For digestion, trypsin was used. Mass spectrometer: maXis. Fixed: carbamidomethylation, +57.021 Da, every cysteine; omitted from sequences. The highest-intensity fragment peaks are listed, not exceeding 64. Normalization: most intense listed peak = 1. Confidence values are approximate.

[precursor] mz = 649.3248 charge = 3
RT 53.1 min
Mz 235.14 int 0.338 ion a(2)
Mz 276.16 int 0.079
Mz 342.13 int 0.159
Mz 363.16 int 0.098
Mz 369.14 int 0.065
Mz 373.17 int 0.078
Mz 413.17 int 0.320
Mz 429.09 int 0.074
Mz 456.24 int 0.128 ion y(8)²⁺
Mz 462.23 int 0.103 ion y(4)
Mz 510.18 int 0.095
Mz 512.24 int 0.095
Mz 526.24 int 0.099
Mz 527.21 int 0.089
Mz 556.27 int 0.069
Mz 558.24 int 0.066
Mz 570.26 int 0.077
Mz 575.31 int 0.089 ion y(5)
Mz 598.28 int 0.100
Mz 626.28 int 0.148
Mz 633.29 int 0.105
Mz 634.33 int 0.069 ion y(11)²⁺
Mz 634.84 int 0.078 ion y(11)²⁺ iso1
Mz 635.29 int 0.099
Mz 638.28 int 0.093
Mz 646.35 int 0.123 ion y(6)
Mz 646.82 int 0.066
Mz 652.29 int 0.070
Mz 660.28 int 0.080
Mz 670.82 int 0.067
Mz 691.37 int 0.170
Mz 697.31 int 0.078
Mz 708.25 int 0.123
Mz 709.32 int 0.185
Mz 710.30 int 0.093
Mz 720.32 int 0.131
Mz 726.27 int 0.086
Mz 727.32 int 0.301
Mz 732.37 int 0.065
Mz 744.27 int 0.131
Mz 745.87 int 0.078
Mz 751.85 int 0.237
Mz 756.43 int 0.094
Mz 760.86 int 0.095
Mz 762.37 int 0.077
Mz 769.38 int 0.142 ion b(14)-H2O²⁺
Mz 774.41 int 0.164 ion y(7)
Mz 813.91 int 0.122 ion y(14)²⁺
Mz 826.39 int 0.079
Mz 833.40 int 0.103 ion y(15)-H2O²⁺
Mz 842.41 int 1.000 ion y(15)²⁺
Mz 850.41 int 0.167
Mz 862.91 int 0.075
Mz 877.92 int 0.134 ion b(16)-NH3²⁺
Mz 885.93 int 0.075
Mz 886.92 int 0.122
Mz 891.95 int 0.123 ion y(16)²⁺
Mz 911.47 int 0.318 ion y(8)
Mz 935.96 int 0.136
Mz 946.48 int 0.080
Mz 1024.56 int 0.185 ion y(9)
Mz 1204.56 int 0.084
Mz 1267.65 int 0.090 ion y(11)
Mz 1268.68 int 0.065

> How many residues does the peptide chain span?
17 residues long.

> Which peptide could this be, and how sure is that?
YVGDMLGWLHQALASER [0.99]

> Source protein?
Conserved oligomeric Golgi complex subunit 6 (COG6, Q6NMI3), residues 280 to 296; number of other genes with the same peptide: 2.

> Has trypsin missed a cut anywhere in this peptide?
It has none.

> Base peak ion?
mz=842.41; ion=y(15)²⁺; description=the last 15 residues (GDMLGWLHQALASER), charge 2+